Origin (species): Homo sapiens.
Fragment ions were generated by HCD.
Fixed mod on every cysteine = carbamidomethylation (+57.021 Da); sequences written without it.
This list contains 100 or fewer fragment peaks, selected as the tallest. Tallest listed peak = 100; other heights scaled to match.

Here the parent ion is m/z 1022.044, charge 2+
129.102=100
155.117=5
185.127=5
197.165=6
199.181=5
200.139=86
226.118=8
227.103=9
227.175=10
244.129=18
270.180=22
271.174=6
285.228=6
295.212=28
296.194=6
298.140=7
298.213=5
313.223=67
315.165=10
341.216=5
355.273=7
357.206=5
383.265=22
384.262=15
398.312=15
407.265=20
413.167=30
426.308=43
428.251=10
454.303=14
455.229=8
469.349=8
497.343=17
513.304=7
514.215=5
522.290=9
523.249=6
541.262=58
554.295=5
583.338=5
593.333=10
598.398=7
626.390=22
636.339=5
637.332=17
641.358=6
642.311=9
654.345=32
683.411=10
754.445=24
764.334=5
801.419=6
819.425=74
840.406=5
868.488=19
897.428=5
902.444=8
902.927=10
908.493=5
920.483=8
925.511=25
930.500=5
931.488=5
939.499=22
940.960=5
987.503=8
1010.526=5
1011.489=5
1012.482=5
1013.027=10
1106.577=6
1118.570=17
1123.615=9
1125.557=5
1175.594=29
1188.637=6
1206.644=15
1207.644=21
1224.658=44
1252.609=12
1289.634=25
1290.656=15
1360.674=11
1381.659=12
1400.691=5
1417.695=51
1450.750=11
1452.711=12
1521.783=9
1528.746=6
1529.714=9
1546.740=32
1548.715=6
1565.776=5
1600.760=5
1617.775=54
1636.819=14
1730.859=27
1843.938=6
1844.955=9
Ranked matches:
1. AKIIAEGANGPTTPEADKIF (very strong)
Modified residues: none
Calculated monoisotopic mass: 2042.0684 Da
Bond coverage: 15 of 19
Order not shown by the fragments: A1-K2, P11-T12, P14-E15, K18-I19
Annotated peaks: b2 = 200.139, y7 = 819.425, b3 = 313.223, internal PEADK = 541.262, y16 = 1617.775, y14 = 1417.695, b13 = 1224.658, b4 = 426.308, y15 = 1546.740, internal PEADKI = 654.345, internal PEAD = 413.167, y11 = 1175.594, b3-H2O = 295.212, y17 = 1730.859, y12 = 1289.634, b10 = 925.511, b8 = 754.445, b19 2+ = 939.499, b6 = 626.390, b13-NH3 = 1207.644, y3 = 407.265, b9 = 868.488, internal DK = 244.129, y10 = 1118.570, b5 = 497.343, a4 = 398.312, b13-H2O = 1206.644, b17 = 1636.819, y13 = 1360.674, b15 = 1450.750, b7 = 683.411, precursor-H2O 2+ = 1013.027, internal ADKI = 428.251, y5 = 593.333, internal II = 227.175, internal ADK = 315.165, b12 = 1123.615, y18 iso1 = 1844.955, b16 = 1521.783, internal PE = 227.103, y15-NH3 = 1529.714, y4 = 522.290, a5 = 469.349, internal PEA = 298.140, internal KII = 355.273, b3-NH3 = 296.194, a3 = 285.228, y18 = 1843.938, y7-H2O = 801.419, b12-NH3 = 1106.577, b10-NH3 = 908.493, internal II-CO = 199.181, internal IIA = 298.213, y16-NH3 = 1600.760, internal IA = 185.127, b19-H2O 2+ = 930.500